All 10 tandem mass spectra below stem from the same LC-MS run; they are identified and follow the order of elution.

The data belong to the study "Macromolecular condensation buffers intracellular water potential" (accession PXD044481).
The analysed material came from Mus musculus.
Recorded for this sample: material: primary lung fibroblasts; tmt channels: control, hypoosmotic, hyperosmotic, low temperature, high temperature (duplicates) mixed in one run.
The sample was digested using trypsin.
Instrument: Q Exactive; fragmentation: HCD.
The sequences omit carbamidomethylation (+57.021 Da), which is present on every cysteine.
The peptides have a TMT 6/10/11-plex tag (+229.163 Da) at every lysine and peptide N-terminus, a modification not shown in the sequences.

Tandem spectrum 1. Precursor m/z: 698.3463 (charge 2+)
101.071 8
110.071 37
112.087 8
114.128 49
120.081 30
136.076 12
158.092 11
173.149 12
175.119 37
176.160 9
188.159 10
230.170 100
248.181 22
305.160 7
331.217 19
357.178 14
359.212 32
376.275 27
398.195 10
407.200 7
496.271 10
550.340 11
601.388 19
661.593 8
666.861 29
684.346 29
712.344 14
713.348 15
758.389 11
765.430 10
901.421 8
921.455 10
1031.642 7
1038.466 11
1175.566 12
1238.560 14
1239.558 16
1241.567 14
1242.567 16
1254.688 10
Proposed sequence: EHTDTFNFR
Assignment confidence: 0.99
Ions assigned:
immonium H	110.071
immonium R-NH3	112.087
immonium F	120.081
y1-NH3	158.092
y1	175.119
cleaved tag	230.170
y2-NH3	305.160
a1	331.217
b1	359.212
b5-H2O^2	398.195
b5^2	407.200
b2	496.271
y5	684.346
b4	712.344

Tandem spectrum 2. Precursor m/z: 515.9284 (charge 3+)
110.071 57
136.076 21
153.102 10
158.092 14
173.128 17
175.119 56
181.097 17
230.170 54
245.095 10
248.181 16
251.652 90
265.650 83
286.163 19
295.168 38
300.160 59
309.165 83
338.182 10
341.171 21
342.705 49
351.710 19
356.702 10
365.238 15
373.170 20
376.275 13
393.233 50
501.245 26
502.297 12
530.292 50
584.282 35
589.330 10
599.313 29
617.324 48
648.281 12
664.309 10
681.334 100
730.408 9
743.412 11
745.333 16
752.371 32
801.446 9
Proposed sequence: YHSLAPM[+15.9949]YYR
Assignment confidence: 0.99
Ions assigned:
immonium H	110.071
immonium Y	136.076
y1-NH3	158.092
y1	175.119
cleaved tag	230.170
internal-PM[+15.9949]	245.095
b2^2	265.650
b3-H2O^2	300.160
b3^2	309.165
y2	338.182
y5-CH4SO^2	341.171
b4-H2O^2	356.702
a1	365.238
y5^2	373.170
b1	393.233
y3	501.245
a2	502.297
b2	530.292
y4-CH4SO	584.282
a3	589.330
b3-H2O	599.313
b3	617.324
y4	648.281
y5-CH4SO	681.334
b4	730.408
y5	745.333
y6-CH4SO	752.371
b5	801.446

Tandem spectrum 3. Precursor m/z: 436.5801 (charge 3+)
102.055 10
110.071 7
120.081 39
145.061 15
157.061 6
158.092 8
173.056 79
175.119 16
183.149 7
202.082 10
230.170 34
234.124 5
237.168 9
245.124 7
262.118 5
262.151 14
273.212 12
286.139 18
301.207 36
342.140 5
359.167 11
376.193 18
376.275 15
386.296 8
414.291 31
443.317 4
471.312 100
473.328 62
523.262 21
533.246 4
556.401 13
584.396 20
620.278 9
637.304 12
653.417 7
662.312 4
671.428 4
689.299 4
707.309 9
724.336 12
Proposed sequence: ALGLSNFNSR
Assignment confidence: 0.99
Ions assigned:
immonium F	120.081
y1-NH3	158.092
y1	175.119
internal-SN	202.082
cleaved tag	230.170
internal-NF-CO	234.124
y2-NH3	245.124
internal-NF	262.118
y2	262.151
a1	273.212
b1	301.207
y3-NH3	359.167
y3	376.193
a2	386.296
b2	414.291
a3	443.317
b3	471.312
y4	523.262
a4	556.401
b4	584.396
y5-NH3	620.278
y5	637.304
b5-H2O	653.417
b5	671.428
y6-NH3	707.309
y6	724.336

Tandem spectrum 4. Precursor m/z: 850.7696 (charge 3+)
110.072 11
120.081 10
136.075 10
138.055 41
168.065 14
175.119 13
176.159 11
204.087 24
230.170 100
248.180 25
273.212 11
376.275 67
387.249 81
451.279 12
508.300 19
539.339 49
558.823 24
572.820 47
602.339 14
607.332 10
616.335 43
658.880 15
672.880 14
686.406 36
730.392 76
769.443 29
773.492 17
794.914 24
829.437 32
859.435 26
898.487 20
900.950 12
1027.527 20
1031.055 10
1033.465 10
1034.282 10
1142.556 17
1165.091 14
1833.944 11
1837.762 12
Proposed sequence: AKDQNESLDEEM[+15.9949]FYK
Assignment confidence: 0.99
Ions assigned:
immonium F	120.081
immonium Y	136.075
cleaved tag	230.170
a1	273.212
y1	376.275
b3^2	387.249
b4^2	451.279
b5^2	508.300
y2	539.339
b6^2	572.820
b7-H2O^2	607.332
b7^2	616.335
b8^2	672.880
y3	686.406
b9^2	730.392
y4-CH4SO	769.443
b3	773.492
b10^2	794.914
parent-CH4SO^3	829.437
b11^2	859.435
y5-CH4SO	898.487
y6-CH4SO	1027.527
y7-CH4SO	1142.556

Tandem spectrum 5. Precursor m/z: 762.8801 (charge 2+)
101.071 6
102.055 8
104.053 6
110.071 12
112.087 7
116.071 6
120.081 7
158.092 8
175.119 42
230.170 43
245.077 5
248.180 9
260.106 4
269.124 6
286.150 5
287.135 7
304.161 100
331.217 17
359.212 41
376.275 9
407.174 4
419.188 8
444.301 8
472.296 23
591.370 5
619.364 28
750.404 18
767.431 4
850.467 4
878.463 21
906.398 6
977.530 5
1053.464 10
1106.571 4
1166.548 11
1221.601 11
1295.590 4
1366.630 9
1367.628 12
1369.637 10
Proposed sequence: EIFMQVEDER
Assignment confidence: 0.99
Ions assigned:
immonium Q	101.071
immonium E	102.055
immonium M	104.053
immonium R-NH3	112.087
immonium F	120.081
y1-NH3	158.092
y1	175.119
cleaved tag	230.170
internal-ED	245.077
internal-MQ	260.106
y2-H2O	286.150
y2-NH3	287.135
y2	304.161
a1	331.217
b1	359.212
internal-FMQ	407.174
y3	419.188
a2	444.301
b2	472.296
a3	591.370
b3	619.364
b4	750.404
a5	850.467
b5	878.463
y7	906.398
b6	977.530
y8	1053.464
b7	1106.571
y9	1166.548
b8	1221.601

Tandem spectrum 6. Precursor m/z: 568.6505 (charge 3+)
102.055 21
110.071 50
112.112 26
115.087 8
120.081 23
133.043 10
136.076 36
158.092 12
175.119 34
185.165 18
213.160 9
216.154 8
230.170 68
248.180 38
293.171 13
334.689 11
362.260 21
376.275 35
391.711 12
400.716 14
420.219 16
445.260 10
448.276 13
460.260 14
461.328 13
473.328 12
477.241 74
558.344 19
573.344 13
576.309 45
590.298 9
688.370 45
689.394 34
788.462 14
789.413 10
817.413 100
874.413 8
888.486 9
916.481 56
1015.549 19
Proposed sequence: TEIDEVVLVGGSTR
Assignment confidence: 0.99
Ions assigned:
immonium E	102.055
y1-NH3	158.092
y1	175.119
internal-VL-CO	185.165
internal-VL	213.160
cleaved tag	230.170
y4	420.219
b2	460.260
y5	477.241
b3	573.344
y6	576.309
b4	688.370
y7	689.394
y8	788.462
a5	789.413
b5	817.413
a6	888.486
b6	916.481
b7	1015.549

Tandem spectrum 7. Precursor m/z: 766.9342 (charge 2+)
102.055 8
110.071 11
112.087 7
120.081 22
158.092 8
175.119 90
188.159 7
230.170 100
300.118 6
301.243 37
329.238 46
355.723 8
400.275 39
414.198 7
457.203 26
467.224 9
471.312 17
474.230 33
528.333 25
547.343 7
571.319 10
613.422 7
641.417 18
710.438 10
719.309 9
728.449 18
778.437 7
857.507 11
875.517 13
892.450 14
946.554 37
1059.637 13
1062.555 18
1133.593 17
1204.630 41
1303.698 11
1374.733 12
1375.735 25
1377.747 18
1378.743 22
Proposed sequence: VAAGISFAIPSDR
Assignment confidence: 0.99
Ions assigned:
immonium R-NH3	112.087
immonium F	120.081
y1-NH3	158.092
y1	175.119
cleaved tag	230.170
internal-PSD	300.118
a1	301.243
b1	329.238
b2	400.275
y4-NH3	457.203
b3	471.312
y4	474.230
b4	528.333
a5	613.422
b5	641.417
b6-H2O	710.438
b6	728.449
b7-H2O	857.507
b7	875.517
y8	892.450
b8	946.554
b9	1059.637
y10	1062.555
y11	1133.593
y12	1204.630

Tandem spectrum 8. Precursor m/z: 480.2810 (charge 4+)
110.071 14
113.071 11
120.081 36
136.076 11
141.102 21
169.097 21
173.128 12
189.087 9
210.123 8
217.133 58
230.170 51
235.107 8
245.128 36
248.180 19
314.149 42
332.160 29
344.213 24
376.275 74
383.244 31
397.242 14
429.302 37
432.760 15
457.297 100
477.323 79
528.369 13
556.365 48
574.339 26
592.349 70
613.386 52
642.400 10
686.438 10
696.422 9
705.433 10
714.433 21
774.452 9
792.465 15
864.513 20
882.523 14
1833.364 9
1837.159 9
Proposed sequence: GGLVGTPAPFSIDTK
Assignment confidence: 0.99
Ions assigned:
immonium F	120.081
internal-PA-CO	141.102
internal-PA	169.097
internal-PF-CO	217.133
cleaved tag	230.170
internal-FS	235.107
internal-PF	245.128
internal-PFS-H2O	314.149
internal-PFS	332.160
b2	344.213
y1	376.275
a3	429.302
b3	457.297
y2	477.323
a4	528.369
b4	556.365
y3-H2O	574.339
y3	592.349
b5	613.386
a6	686.438
b6-H2O	696.422
y4	705.433
b6	714.433
y5-H2O	774.452
y5	792.465
b8-H2O	864.513
b8	882.523

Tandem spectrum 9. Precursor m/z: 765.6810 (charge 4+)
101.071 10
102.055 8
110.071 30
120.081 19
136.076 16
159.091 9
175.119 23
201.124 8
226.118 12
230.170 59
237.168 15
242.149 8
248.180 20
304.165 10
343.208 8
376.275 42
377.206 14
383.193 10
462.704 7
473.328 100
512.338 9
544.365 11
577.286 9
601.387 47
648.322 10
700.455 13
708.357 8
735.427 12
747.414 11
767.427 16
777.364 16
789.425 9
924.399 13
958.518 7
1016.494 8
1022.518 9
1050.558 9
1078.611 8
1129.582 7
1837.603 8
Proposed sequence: M[+15.9949]PSFGVSAPGKPSLEASLEVGAPK
Assignment confidence: 0.90
Ions assigned:
immonium E	102.055
immonium F	120.081
internal-SL	201.124
internal-APG	226.118
cleaved tag	230.170
y2^2	237.168
internal-FGV	304.165
y1	376.275
b1	377.206
y2	473.328
internal-PGK	512.338
y3	544.365
y4	601.387
y5	700.455
b4	708.357
b11^2	767.427
b8-CH4SO	958.518
b8	1022.518
b17-H2O^2	1050.558

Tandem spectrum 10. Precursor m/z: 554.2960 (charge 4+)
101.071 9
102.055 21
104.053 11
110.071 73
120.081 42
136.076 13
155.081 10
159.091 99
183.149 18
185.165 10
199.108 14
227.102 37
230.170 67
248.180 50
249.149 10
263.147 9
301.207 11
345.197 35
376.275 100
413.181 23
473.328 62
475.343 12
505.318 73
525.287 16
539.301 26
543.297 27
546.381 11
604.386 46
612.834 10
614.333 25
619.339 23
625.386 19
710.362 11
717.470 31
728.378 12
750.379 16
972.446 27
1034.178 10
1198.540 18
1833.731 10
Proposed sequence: DPTANEDPEWILVEK
Assignment confidence: 0.99
Ions assigned:
immonium E	102.055
immonium W	159.091
internal-PT	199.108
internal-PE	227.102
cleaved tag	230.170
b1	345.197
y1	376.275
internal-PEW	413.181
y2	505.318
b3-H2O	525.287
b3	543.297
y3	604.386
b4	614.333
b5-H2O	710.362
y4	717.470
b5	728.378
b7	972.446
b9	1198.540